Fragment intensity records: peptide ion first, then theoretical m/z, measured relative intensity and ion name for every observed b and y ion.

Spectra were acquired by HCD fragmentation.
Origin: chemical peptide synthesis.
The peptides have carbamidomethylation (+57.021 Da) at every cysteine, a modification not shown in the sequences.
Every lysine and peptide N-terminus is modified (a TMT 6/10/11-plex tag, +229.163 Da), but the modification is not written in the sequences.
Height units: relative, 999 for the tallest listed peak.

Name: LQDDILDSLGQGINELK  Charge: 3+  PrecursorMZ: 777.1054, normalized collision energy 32
> 343.2543 = 40 [b1]
> 366.7263 = 20 [y4^2]
> 376.2757 = 769 [y1]
> 471.3128 = 50 [b2]
> 489.3598 = 649 [y2]
> 515.8083 = 30 [y7^2]
> 544.3191 = 30 [y8^2]
> 586.3398 = 90 [b3]
> 618.4024 = 300 [y3]
> 701.3668 = 420 [b4]
> 701.8906 = 10 [y11^2]
> 732.4453 = 999 [y4]
> 814.4508 = 719 [b5]
> 845.5294 = 170 [y5]
> 902.5508 = 500 [y6]
> 927.5349 = 250 [b6]
> 1030.6094 = 60 [y7]
> 1042.5618 = 290 [b7]
> 1087.6309 = 230 [y8]
> 1129.5939 = 260 [b8]
> 1200.7150 = 10 [y9]
> 1242.6779 = 110 [b9]
> 1299.6993 = 100 [b10]
> 1402.7739 = 10 [y11]
> 1427.7579 = 30 [b11]
> 1484.7794 = 30 [b12]

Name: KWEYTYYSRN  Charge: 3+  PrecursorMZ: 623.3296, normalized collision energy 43
> 133.0608 = 170 [y1]
> 289.1619 = 50 [y2]
> 294.2177 = 480 [b1^2]
> 376.1939 = 60 [y3]
> 387.2574 = 210 [b2^2]
> 451.7787 = 999 [b3^2]
> 533.3103 = 599 [b4^2]
> 539.2573 = 100 [y4]
> 583.8342 = 799 [b5^2]
> 587.4281 = 190 [b1]
> 665.3658 = 230 [b6^2]
> 702.3206 = 100 [y5]
> 746.8975 = 70 [b7^2]
> 790.4135 = 90 [b8^2]
> 803.3682 = 100 [y6]
> 902.5500 = 80 [b3]
> 966.4316 = 100 [y7]
> 1095.4741 = 50 [y8]
> 1166.6610 = 40 [b5]
> 1281.5535 = 80 [y9]

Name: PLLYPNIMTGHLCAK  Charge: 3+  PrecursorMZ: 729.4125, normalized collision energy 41
> 376.2757 = 330 [y1]
> 429.2469 = 30 [y5^2]
> 440.3070 = 360 [b2]
> 447.3128 = 210 [y2]
> 553.3911 = 769 [b3]
> 607.3435 = 699 [y3]
> 716.4544 = 999 [b4]
> 720.4276 = 490 [y4]
> 735.8915 = 30 [y11^2]
> 857.4865 = 110 [y5]
> 914.5079 = 150 [y6]
> 927.5501 = 450 [b6]
> 1015.5556 = 140 [y7]
> 1040.6342 = 140 [b7]
> 1146.5961 = 60 [y8]
> 1171.6747 = 40 [b8]
> 1272.7223 = 40 [b9]
> 1329.7438 = 70 [b10]
> 1470.7759 = 40 [y11]